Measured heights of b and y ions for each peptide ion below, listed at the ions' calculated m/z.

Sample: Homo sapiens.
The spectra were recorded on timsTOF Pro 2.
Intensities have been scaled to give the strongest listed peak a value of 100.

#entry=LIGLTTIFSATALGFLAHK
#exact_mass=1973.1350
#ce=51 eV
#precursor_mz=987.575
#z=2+
#m/z Abund Ion
284.172 72 y2
284.197 79 b3
397.281 20 b4
468.293 66 y4
498.329 41 b5
599.376 60 b6
615.361 36 y5
672.383 93 y6
712.460 53 b7
785.467 48 y7
856.504 68 y8
859.529 61 b8
946.561 72 b9
957.552 25 y9
1028.589 43 y10
1115.621 67 y11
1118.646 63 b11
1262.689 100 y12
1375.773 27 y13
1476.821 63 y14
1577.869 35 y15
END

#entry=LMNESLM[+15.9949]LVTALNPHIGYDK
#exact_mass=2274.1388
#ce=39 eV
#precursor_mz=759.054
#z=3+
#m/z Abund Ion
359.175 79 b3
482.225 59 y4
595.309 100 y5
829.420 63 y7
835.369 45 b7
850.956 45 y15++
943.463 65 y8
1016.014 87 y18++
1056.547 63 y9
1127.584 45 y10
1228.632 48 y11
END

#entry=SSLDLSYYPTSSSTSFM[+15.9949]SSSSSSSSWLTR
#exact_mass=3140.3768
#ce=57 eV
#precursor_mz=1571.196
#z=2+
#m/z Abund Ion
403.182 68 b4
766.362 9 b7
923.458 9 y8
929.425 100 b8
1026.478 84 b9
1271.586 41 y12
END

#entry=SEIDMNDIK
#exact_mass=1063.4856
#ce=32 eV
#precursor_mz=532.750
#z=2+
#m/z Abund Ion
330.166 28 b3
375.224 27 y3
445.193 24 b4
489.267 21 y4
620.307 100 y5
735.334 61 y6
848.418 79 y7
END

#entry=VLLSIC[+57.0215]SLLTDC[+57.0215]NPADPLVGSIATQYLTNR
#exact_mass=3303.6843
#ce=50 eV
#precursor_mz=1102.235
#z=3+
#m/z Abund Ion
390.210 58 y3
413.276 41 b4
503.294 25 y4
526.360 70 b5
666.357 78 y5
766.925 52 y14++
773.423 85 b7
794.416 70 y6
824.439 30 y15++
886.507 48 b8
895.463 53 y7
908.484 46 y17++
965.505 100 y18++
966.500 53 y8
999.591 15 b9
1045.520 46 y19++
1079.584 15 y9
1215.665 54 b11
1223.638 82 y11
1266.642 68 y23++
1322.706 7 y12
1375.696 33 b12
1489.739 30 b13
1532.843 44 y14
END

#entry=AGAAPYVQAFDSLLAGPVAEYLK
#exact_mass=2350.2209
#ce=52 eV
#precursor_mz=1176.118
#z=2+
#m/z Abund Ion
368.193 31 b5
423.260 29 y3
531.256 26 b6
552.303 51 y4
623.340 19 y5
630.325 29 b7
722.408 24 y6
758.383 42 b8
819.461 17 y7
829.420 18 b9
876.483 100 y8
947.520 45 y9
976.489 18 b10
1060.604 13 y10
1091.516 10 b11
1173.688 8 y11
1178.548 3 b12
1260.720 7 y12
1291.632 24 b13
1375.747 12 y13
1404.716 20 b14
1475.753 21 b15
1522.815 8 y14
1593.852 17 y15
END

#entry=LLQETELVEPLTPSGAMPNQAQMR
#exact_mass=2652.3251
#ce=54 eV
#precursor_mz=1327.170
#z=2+
#m/z Abund Ion
434.218 39 y3
484.277 25 b4
505.255 38 y4
585.324 20 b5
633.314 20 y5
714.367 41 b6
827.451 34 b7
844.409 38 y7
926.519 63 b8
975.450 34 y8
1046.487 19 y9
1055.562 100 b9
1103.508 25 y10
1190.541 18 y11
1265.699 20 b11
1287.593 27 y12
1366.746 17 b12
1388.641 10 y13
1598.778 3 y15
1678.890 13 b16
END

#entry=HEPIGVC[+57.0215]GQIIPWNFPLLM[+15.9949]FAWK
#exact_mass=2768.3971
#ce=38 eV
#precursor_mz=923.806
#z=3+
#m/z Abund Ion
267.109 23 b2
333.192 29 y2
477.246 20 b4
489.727 36 b9++
511.281 22 y8++
534.267 23 b5
546.269 41 b10++
551.298 25 y4
584.815 41 y9++
602.811 34 b11++
633.336 45 b6
651.337 15 b12++
698.333 4 y5
783.402 100 y12++
793.366 18 b7
801.398 32 b14++
811.417 9 y6
839.944 33 y13++
850.388 28 b8
874.932 33 b15++
923.459 20 b16++
924.501 24 y7
978.446 24 b9
1021.554 30 y8
1091.530 35 b10
1110.061 17 b19++
1168.622 14 y9
1204.614 24 b11
1219.113 19 b21++
1282.665 15 y10
1301.667 10 b12
1468.745 9 y11
1565.797 8 y12
END

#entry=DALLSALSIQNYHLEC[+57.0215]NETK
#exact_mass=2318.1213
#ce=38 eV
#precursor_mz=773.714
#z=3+
#m/z Abund Ion
248.160 14 y2
300.155 28 b3
377.203 15 y3
413.239 23 b4
491.246 6 y4
500.271 20 b5
515.735 21 y8++
571.309 17 b6
597.266 30 y9++
651.277 10 y5
654.288 18 y10++
684.393 25 b7
718.317 31 y11++
771.425 29 b8
774.859 16 y12++
780.319 35 y6
818.375 36 y13++
874.917 73 y14++
893.403 26 y7
910.436 31 y15++
953.952 100 y16++
1010.494 50 y17++
1030.462 32 y8
1067.036 38 y18++
1193.526 18 y9
1307.568 10 y10
1435.627 14 y11
1635.743 15 y13
END

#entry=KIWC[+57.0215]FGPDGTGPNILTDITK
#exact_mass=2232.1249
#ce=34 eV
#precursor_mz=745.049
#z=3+
#m/z Abund Ion
242.186 6 b2
248.160 10 y2
361.245 7 y3
396.697 6 b6++
428.266 9 b3
445.223 4 b7++
459.269 7 y8++
476.271 8 y4
502.737 6 b8++
507.795 100 y9++
531.247 9 b9++
536.306 36 y10++
577.319 20 y5
581.771 17 b10++
586.830 13 y11++
588.296 10 b4
610.282 6 b11++
615.340 6 y12++
658.808 7 b12++
672.854 6 y13++
690.403 22 y6
715.830 12 b13++
721.380 7 y14++
735.365 10 b5
749.891 12 y15++
772.372 18 b14++
792.386 23 b6
803.487 29 y7
823.425 17 y16++
828.914 10 b15++
879.438 11 b16++
889.439 5 b7
903.441 11 y17++
917.530 14 y8
936.951 10 b17++
996.480 9 y18++
1004.466 24 b8
1014.583 37 y9
1044.017 3 b19++
1053.022 6 y19++
1061.487 14 b9
1071.604 31 y10
1162.535 9 b10
1172.652 3 y11
1219.556 13 b11
1229.674 5 y12
1316.609 2 b12
1344.701 4 y13
1430.652 6 b13
1441.753 2 y14
END